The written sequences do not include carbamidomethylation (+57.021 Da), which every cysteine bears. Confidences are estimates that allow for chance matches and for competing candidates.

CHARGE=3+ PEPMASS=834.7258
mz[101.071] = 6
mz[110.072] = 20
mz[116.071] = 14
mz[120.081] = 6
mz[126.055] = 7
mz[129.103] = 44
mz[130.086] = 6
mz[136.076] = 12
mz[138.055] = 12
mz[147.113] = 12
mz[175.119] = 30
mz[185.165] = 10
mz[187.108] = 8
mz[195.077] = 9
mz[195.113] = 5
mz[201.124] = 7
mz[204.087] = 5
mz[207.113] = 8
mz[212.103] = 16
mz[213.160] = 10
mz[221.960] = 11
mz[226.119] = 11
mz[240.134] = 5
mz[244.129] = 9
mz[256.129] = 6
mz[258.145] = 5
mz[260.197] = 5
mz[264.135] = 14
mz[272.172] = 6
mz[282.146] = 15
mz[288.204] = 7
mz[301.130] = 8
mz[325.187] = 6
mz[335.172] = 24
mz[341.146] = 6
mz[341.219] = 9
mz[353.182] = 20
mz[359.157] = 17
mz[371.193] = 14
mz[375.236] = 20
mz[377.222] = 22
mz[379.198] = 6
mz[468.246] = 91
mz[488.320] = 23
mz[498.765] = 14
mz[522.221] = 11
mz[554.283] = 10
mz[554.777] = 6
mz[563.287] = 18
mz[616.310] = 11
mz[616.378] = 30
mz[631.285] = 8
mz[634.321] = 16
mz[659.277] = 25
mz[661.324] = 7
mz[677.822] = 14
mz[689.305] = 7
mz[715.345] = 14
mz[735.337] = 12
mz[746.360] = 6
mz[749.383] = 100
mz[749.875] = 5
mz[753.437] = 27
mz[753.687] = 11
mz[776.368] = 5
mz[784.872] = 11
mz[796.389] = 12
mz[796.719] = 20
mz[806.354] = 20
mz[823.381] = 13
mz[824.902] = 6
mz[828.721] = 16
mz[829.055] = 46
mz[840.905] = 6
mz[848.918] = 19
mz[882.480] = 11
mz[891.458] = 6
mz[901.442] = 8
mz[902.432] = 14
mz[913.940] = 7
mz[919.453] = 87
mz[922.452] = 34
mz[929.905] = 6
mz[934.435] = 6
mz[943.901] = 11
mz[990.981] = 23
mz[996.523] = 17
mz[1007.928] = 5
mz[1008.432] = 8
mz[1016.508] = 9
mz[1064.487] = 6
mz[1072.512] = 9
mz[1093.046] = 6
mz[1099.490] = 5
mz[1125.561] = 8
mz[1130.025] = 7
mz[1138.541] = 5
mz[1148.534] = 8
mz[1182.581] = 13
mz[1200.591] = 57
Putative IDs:
  DKDYHFKVDNDENEHQLSLR - very high, 99%
Calculated monoisotopic mass: 2501.1571 Da
Error: -0.6 ppm
Protein match: Nucleophosmin (NPM1, P06748)
Peak annotations: {"immonium Q": 101.071, "immonium H": 110.072, "immonium F": 120.081, "immonium Y": 136.076, "y1": 175.119, "internal-LS": 201.124, "b2-H2O": 226.119, "b2": 244.129, "y2": 288.204, "internal-YH": 301.130, "b3-H2O": 341.146, "b3": 359.157, "y3": 375.236, "y6^2+": 377.222, "y4": 488.320, "y8^2+": 498.765, "b4": 522.221, "y9-H2O^2+": 554.283, "y9-NH3^2+": 554.777, "y9^2+": 563.287, "y5": 616.378, "a5": 631.285, "b5": 659.277, "y11^2+": 677.822, "b11^2+": 689.305, "y17^3+": 715.345, "y12^2+": 735.337, "y6": 753.437, "y18^3+": 753.687, "y13^2+": 784.872, "y19^3+": 796.389, "y19^3+ 13C": 796.719, "b6": 806.354, "prec-H2O^3+": 828.721, "prec-NH3^3+": 829.055, "y14^2+": 848.918, "y7": 882.480, "y15-NH3^2+": 913.940, "y15^2+": 922.452, "b7": 934.435, "b15^2+": 943.901, "y16^2+": 990.981, "y8": 996.523, "b16^2+": 1007.928, "b16^2+ 13C": 1008.432, "y17^2+": 1072.512, "y9": 1125.561, "y18^2+": 1130.025, "b9": 1148.534}

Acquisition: The sample comes from Homo sapiens. Conditions of this sample: material: bladder tissue; method: LC-MS/MS, Q Exactive HF. Method used for fragmentation: HCD.